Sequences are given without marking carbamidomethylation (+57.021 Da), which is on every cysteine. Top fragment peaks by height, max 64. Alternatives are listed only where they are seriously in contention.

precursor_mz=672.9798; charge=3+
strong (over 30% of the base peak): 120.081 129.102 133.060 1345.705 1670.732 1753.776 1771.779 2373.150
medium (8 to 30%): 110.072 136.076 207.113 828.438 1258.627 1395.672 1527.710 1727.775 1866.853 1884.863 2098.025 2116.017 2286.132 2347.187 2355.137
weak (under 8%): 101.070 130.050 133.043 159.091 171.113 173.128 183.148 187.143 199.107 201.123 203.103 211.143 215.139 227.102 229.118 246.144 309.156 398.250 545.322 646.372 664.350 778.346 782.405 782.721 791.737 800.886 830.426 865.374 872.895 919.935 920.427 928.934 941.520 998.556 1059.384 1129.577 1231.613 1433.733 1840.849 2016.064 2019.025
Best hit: RQIFEPGLGMEHCDTLN (prob. 0.99)
Mods: only the fixed ones
Calculated monoisotopic mass: 2015.9193 Da
Precursor error: -0.9 ppm
Cleavages seen: 12 of 16
Protein: Calponin-1 (Cnn1, Q08091)
Taxon: Mus musculus
Annotated peaks: 133.060: y1, 246.144: y2, 398.250: b3, 545.322: b4, 828.438: b7, 941.520: b8, 998.556: b9, 1129.577: b10, 1258.627: b11, 1395.672: b12, 778.346: b13^2+, 1670.732: b14, 1771.779: b15, 1884.863: b16, 229.118: y2-NH3, 1059.384: y9-NH3, 1753.776: b15-H2O, 1866.853: b16-H2O, 171.113: int(GL), 187.143: int(TL-CO), 199.107: int(EP-CO), 215.139: int(TL), 227.102: int(EP), 101.070: imm(Q), 110.072: imm(H), 120.081: imm(F), 133.043: imm(C(cam))

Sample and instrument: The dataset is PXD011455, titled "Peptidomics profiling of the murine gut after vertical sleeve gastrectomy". The sample was taken from Mus musculus. Experimental condition: extract: 80% acetonitrile supernatant, HLB solid phase extraction, reduced and alkylated peptides. Was there a digestion step? No, the peptides were measured without protease treatment. Spectra were acquired on Q Exactive.